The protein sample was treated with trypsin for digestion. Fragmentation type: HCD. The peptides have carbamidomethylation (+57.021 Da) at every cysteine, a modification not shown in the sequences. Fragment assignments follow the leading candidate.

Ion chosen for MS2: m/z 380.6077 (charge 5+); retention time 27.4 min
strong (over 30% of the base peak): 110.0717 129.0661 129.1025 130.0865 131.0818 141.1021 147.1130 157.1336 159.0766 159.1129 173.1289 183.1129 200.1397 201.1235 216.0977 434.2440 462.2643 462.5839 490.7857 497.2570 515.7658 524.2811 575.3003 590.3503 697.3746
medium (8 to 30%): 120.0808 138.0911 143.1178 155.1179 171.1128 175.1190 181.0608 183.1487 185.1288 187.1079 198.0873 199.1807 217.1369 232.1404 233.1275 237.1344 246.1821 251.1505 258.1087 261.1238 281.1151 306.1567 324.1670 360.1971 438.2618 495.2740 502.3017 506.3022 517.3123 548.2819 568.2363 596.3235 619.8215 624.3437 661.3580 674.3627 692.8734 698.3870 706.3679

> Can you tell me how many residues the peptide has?
16 residues in total.

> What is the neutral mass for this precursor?
The value is 1898.002 Da, the product of (m/z − 1.00728) and 5.

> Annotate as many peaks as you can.
147.1130: y1 +K | 246.1821: y2 +V | 506.3022: y4 +PY | 438.2618: y7++ +NRV | 502.3017: y8++ +K | 624.3437: y10++ +ED | 692.8734: y11++ +H | 495.2740: y12+++ +V | 524.2811: y13+++ +S | 216.0977: b2 +TN | 697.3746: b12++ | 129.1025: y1-H2O | 130.0865: y1-NH3 | 198.0873: b2-H2O | 306.1567: internal SVH-H2O | 324.1670: internal SVH | 110.0717: imm(H)

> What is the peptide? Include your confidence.
TNLSVHEDKNRVPYVK
Confidence: 0.99

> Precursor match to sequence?
Calculated m/z 380.6075 implies an error of +0.6 ppm.

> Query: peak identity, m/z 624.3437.
You are looking at y10++ at m/z 624.3437, which corresponds to the last 10 residues (EDKNRVPYVK), charge 2+.

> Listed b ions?
b2 and b12.